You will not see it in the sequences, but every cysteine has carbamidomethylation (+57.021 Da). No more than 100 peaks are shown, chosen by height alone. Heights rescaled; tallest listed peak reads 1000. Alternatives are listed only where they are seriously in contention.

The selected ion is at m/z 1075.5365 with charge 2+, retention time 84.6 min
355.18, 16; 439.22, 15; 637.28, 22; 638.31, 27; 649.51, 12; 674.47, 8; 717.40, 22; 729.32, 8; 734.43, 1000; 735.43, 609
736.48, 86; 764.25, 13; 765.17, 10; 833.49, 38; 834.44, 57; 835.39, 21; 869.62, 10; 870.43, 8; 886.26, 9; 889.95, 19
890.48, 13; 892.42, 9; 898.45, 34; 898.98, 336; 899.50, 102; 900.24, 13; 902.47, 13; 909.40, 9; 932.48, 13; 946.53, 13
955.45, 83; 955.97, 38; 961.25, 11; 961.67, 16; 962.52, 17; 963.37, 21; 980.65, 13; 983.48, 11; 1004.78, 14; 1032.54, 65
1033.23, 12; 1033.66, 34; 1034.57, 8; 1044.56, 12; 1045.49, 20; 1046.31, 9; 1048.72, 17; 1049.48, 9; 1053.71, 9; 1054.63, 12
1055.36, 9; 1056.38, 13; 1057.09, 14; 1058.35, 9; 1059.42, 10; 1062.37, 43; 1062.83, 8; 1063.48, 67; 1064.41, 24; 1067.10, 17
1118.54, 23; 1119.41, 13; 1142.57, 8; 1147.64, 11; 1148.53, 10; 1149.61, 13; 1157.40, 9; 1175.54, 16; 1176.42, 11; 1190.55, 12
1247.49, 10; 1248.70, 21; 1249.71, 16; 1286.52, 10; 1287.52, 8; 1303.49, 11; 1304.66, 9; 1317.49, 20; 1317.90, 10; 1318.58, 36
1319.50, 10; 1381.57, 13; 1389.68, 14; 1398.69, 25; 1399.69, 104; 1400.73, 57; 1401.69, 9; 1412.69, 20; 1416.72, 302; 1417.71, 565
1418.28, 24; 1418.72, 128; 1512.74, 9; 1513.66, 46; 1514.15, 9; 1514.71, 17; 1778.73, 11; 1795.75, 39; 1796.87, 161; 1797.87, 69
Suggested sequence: LQIPGETYTDAQVPPTTYR, 0.99
Elemental formula: C96H148N24O32
Calculated monoisotopic mass: 2149.0691 Da
Error: -5.0 ppm
Share of listed intensity explained: 49%
Order not fixed by the main ion series: L1-Q2, P4-E6, T7-Y8, T9-D10, A11-Q12, P15-R19
Identified fragments:
637.28 y5
638.31 b6
717.40 y6-NH3
734.43 y6
735.43 y6 M+1
833.49 y7
898.45 y16^2
955.45 y17^2
1032.54 y9
1118.54 b10
1119.41 b10 M+1
1248.70 y11
1249.71 y11 M+1
1398.69 b13-H2O
1399.69 b13-NH3
1400.73 b13-NH3 M+1
1416.72 b13
1513.66 b14

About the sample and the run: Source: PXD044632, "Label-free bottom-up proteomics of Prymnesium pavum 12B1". Species: Prymnesium parvum. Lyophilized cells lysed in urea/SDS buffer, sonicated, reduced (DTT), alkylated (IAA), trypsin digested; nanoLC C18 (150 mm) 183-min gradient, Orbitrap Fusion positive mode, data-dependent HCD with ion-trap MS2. Protein digestion was performed with trypsin. The mass spectrometer used was Orbitrap Fusion, with CID as the fragmentation method. Fragment tolerance: 0.5 m/z.